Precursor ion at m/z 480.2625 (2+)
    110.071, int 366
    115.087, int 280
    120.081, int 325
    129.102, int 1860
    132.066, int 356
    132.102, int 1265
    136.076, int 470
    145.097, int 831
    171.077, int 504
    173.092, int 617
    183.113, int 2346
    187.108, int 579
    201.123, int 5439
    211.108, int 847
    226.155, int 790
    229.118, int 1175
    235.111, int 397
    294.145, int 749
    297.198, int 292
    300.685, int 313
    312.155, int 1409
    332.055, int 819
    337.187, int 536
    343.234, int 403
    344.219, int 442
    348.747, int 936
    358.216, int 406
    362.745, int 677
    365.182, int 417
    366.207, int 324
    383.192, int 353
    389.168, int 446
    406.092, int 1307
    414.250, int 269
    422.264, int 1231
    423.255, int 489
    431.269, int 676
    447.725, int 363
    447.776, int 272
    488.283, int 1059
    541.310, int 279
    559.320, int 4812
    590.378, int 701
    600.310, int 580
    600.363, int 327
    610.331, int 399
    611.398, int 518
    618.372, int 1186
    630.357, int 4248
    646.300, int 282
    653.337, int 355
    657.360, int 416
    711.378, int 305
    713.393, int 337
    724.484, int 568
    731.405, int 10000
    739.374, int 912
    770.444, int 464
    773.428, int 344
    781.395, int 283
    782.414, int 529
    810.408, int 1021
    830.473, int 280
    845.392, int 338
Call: EVTAAREAL
Confidence: firm, 99%
Other possibilities: nothing close
Modifications: none; Monoisotopic mass: 958.5084 Da; Error: +2.2 ppm; Share of listed intensity explained: 57%; Backbone bonds with an ion: 6 of 8; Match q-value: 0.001; Protein's organism: Homo sapiens; Stretches of unproven order: R6-A8
Assigned peaks: 132.102 [y1] | 145.097 [internal TA-28] | 173.092 [internal TA] | 201.123 [a2] | 211.108 [b2-18] | 229.118 [b2] | 312.155 [b3-18] | 366.207 [y7^2] | 383.192 [b4-18] | 488.283 [y4] | 541.310 [y5-18] | 559.320 [y5] | 610.331 [b6-18] | 630.357 [y6] | 713.393 [y7-18] | 731.405 [y7] | 739.374 [b7-18] | 810.408 [b8-18] | 830.473 [y8]

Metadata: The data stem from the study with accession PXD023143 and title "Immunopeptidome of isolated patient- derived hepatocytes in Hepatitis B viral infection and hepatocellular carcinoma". This one is from Homo sapiens. Recorded for this sample: extract: HLA-I bound peptides (immunoprecipitation). Which protease was used? None; the peptides were measured undigested. The spectra come from Orbitrap Fusion Lumos, and fragmentation was by HCD.